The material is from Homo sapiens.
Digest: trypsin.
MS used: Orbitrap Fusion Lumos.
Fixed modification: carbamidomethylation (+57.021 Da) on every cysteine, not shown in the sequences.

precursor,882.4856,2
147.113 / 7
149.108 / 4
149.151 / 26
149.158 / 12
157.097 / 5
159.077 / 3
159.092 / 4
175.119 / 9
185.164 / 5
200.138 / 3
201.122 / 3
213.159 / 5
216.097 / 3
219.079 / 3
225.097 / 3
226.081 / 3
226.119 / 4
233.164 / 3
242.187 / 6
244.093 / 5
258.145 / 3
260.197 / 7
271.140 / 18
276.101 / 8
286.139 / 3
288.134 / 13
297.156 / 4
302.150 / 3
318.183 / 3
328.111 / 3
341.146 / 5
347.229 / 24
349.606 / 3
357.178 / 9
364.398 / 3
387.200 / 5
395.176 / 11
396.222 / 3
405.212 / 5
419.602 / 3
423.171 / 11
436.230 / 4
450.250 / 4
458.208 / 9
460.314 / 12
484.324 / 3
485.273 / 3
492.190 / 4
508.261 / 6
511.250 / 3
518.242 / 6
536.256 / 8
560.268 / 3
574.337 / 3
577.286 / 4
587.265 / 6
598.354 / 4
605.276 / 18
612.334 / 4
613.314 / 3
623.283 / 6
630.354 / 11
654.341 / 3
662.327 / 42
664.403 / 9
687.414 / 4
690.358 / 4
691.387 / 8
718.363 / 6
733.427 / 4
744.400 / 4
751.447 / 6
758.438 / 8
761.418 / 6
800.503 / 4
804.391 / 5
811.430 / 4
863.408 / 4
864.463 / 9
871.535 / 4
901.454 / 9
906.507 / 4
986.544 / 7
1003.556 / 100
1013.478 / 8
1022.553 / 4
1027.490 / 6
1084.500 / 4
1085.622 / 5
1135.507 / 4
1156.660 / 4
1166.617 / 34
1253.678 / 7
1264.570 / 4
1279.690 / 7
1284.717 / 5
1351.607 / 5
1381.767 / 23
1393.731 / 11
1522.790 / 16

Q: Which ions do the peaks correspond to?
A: 175.119: y1, 630.354: y6, 906.507: y8, 1003.556: y9, 1166.617: y10, 1279.690: y11, 1393.731: y12, 1522.790: y13, 242.187: b2, 485.273: b4, 598.354: b5, 761.418: b6, 986.544: y9-NH3, 744.400: b6-NH3, 733.427: a6, 286.139: int PST, 357.178: int ENL

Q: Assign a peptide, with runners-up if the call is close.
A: {"LKENLYPYLGPSTLR": "99%"}

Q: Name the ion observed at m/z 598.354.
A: The peak at m/z 598.354 is the ion b5, which here means the first 5 residues (LKENL), charge 1+.

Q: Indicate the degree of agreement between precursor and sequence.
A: A theoretical m/z of 882.4882 puts the error at -2.9 ppm.

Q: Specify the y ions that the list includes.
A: y1, y6, y8, y9, y10, y11, y12 and y13.

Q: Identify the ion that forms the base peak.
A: That peak, m/z 1003.556, is y9: the last 9 residues (PYLGPSTLR), charge 1+.